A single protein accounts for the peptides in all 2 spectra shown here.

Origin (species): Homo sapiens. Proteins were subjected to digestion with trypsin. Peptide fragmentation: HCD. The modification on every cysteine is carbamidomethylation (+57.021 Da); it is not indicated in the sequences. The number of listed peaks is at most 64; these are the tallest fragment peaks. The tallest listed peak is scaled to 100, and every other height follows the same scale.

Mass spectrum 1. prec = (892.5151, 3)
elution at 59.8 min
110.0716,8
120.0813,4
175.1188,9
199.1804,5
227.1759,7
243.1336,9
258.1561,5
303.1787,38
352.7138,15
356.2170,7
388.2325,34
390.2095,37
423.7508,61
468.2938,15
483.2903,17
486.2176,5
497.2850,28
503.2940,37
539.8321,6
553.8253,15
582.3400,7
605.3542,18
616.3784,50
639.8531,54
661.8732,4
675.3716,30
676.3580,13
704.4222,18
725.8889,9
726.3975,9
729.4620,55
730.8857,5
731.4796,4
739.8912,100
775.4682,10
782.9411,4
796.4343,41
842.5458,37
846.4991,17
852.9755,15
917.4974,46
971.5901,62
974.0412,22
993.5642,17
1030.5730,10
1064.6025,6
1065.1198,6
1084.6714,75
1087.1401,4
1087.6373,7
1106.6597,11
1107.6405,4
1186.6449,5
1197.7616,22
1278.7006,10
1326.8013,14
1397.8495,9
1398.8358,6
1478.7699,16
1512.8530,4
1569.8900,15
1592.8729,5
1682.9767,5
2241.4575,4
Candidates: {"RTPLHVAAFLGDAEIIELLILSGAR": "99%"}
Peak annotations:
175.1188: y1
303.1787: y3
390.2095: y4
503.2940: y5
616.3784: y6
729.4620: y7
842.5458: y8
971.5901: y9
1084.6714: y10
1197.7616: y11
1326.8013: y12
1397.8495: y13
1512.8530: y14
1569.8900: y15
1682.9767: y16
258.1561: b2
468.2938: b4
605.3542: b5
704.4222: b6
352.7138: b6++
388.2325: b7++
846.4991: b8
423.7508: b8++
993.5642: b9
497.2850: b9++
1106.6597: b10
553.8253: b10++
582.3400: b11++
1278.7006: b12
639.8531: b12++
675.3716: b13++
1478.7699: b14
739.8912: b14++
796.4343: b15++
852.9755: b16++
917.4974: b17++
974.0412: b18++
1030.5730: b19++
730.8857: b14-H2O++
199.1804: int(II-CO)
227.1759: int(II)
243.1336: int(EI)
356.2170: int(EII)
110.0716: Imm-H
120.0813: Imm-F

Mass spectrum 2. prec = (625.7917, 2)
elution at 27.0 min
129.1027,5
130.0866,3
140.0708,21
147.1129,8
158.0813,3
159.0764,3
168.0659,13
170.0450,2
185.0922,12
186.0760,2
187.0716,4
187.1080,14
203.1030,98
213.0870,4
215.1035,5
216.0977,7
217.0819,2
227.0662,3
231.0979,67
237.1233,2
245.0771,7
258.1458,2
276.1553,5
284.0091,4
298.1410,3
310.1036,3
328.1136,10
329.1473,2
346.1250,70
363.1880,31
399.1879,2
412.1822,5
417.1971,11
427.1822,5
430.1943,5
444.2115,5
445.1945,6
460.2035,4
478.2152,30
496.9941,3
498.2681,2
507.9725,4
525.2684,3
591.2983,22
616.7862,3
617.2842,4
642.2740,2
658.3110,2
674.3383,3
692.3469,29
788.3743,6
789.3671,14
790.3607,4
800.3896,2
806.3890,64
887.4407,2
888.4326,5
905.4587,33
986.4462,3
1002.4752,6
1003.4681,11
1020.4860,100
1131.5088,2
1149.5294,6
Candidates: {"TEDVNTLDSEK": "99%"}
Peak annotations:
147.1129: y1
276.1553: y2
363.1880: y3
478.2152: y4
591.2983: y5
692.3469: y6
806.3890: y7
905.4587: y8
1020.4860: y9
1149.5294: y10
231.0979: b2
346.1250: b3
445.1945: b4
129.1027: y1-H2O
130.0866: y1-NH3
258.1458: y2-H2O
460.2035: y4-H2O
674.3383: y6-H2O
788.3743: y7-H2O
789.3671: y7-NH3
887.4407: y8-H2O
888.4326: y8-NH3
1002.4752: y9-H2O
1003.4681: y9-NH3
1131.5088: y10-H2O
213.0870: b2-H2O
328.1136: b3-H2O
427.1822: b4-H2O
642.2740: b6-H2O
203.1030: a2
417.1971: a4
616.7862: parent-H2O++
617.2842: parent-NH3++
187.1080: int(DV-CO)
215.1035: int(DV)
216.0977: int(NT)
217.0819: int(SE)
227.0662: int(ED-H2O)
245.0771: int(ED)
329.1473: int(DVN)
430.1943: int(DVNT)
444.2115: int(NTLD)

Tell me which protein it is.
Serine/threonine-protein phosphatase 6 regulatory ankyrin repeat subunit B (ANKRD44, Q8N8A2).

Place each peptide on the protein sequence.
TEDVNTLDSEK (31-41), RTPLHVAAFLGDAEIIELLILSGAR (42-66).

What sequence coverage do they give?
4%, that is 36 of 993 residues.